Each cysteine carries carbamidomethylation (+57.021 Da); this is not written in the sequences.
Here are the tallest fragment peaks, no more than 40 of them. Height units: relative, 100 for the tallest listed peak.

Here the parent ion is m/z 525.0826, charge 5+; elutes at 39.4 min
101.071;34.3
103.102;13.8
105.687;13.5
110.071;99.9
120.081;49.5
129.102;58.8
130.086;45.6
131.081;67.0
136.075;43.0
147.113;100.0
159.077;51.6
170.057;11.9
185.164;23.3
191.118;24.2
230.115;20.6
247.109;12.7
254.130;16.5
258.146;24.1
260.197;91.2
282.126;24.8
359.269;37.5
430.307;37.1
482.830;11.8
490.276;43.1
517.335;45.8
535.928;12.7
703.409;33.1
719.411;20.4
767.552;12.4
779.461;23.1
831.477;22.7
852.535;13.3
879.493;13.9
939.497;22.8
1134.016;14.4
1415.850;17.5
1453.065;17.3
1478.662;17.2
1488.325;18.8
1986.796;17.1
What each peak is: {"147.11": "y1", "260.20": "y2", "359.27": "y3", "430.31": "y4", "517.34": "y5", "719.41": "y7", "939.50": "y9", "129.10": "y1-18", "130.09": "y1-17", "101.07": "a1", "230.12": "a2", "131.08": "int(SA-28)", "159.08": "int(SA)", "258.15": "int(SAV)", "110.07": "imm(H)", "136.08": "imm(Y)"}
Peptide call: QELGRVIHLSNLPHSGYSDSAVLK at M+1
Chance of being right: 0.85
Mods: none
Formula: C115H186N34O36
Protein: Matrin-3 (MATR3, P43243)
Order not fixed by the main ion series: Q1-S15, G16-Y17, S18-D19

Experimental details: The sample derives from Homo sapiens. Cleavage enzyme: trypsin. The peptide ions were fragmented by HCD.